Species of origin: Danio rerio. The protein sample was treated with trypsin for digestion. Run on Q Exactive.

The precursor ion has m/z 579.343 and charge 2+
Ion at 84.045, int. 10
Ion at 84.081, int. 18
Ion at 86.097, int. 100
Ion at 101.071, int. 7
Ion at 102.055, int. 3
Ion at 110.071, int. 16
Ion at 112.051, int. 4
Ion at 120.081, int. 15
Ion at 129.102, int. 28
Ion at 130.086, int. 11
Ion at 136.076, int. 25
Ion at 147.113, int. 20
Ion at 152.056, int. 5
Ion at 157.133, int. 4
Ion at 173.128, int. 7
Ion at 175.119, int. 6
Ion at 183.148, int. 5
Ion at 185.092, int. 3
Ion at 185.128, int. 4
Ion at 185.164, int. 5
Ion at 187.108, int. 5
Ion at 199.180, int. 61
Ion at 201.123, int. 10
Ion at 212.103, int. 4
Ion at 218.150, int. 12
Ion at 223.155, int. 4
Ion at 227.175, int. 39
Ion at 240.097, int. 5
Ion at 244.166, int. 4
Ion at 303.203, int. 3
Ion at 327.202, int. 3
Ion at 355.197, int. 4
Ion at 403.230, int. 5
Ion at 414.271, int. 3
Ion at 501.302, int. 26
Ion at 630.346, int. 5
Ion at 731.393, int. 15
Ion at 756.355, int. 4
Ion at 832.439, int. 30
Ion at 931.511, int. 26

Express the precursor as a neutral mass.
1156.671 Da; that is (m/z − 1.00728) times 2.

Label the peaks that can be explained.
| m/z | ion |
|---|---|
| 147.113 | y1 |
| 303.203 | y3 |
| 501.302 | y5 |
| 630.346 | y6 |
| 731.393 | y7 |
| 832.439 | y8 |
| 931.511 | y9 |
| 227.175 | b2 |
| 129.102 | y1-18 |
| 130.086 | y1-17 |
| 199.180 | a2 |
| 173.128 | internal VT-28 |
| 201.123 | internal VT |
| 355.197 | internal PTGV |
| 84.045 | imm(E-18) |
| 84.081 | imm(K-17) |
| 86.097 | imm(L/I) |
| 102.055 | imm(E) |

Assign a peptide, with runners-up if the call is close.
1. LLVTTEPTGVK (prob. 0.99)

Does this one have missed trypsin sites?
The peptide contains none.

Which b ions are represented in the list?
b2.

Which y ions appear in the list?
y1, y3, y5, y6, y7, y8 and y9.